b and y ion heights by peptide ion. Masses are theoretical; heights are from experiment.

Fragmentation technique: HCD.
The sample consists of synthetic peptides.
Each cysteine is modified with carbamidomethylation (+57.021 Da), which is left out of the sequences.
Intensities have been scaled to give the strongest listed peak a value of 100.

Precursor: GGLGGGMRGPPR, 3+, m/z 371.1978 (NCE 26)
442.7296[100] = y9++
499.2716[12] = y10++
414.2189[10] = y8++
426.2459[2] = y4
115.0502[1] = b2
385.7081[1] = y7++
175.1190[1] = y1
228.1343[1] = b3
369.2245[1] = y3
527.7823[1] = y11++
285.1557[1] = b4
272.1717[1] = y2
357.1974[1] = y6++
291.6772[1] = y5++

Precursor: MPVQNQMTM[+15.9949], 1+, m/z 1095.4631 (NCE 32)
570.2704[100] = b5
698.3290[80] = b6
456.2275[71] = b4
328.1689[59] = b3
267.1009[33] = y2
398.1414[24] = y3
229.1005[22] = b2
640.2429[15] = y5
526.2000[14] = y4
768.3015[14] = y6
166.0532[11] = y1

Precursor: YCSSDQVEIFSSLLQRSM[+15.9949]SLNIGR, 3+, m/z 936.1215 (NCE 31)
1242.1316[100] = y22++
984.0226[92] = y17++
324.1013[78] = b2
862.9592[51] = y15++
1033.5568[46] = y18++
919.5013[41] = y16++
1198.6156[33] = y21++
1097.5861[28] = y19++
789.4250[24] = y14++
1155.0995[22] = y20++
411.1333[12] = b3
613.1923[9] = b5
745.9090[8] = y13++
175.1190[7] = y1
1322.1469[6] = y23++
645.8510[5] = y11++
589.3090[5] = y10++
741.2509[5] = b6
840.3193[5] = b7
659.3835[4] = y6
232.1404[4] = y2
969.3618[3] = b8
702.3930[3] = y12++
525.2797[3] = y9++
893.4509[2] = y8
498.1653[2] = b4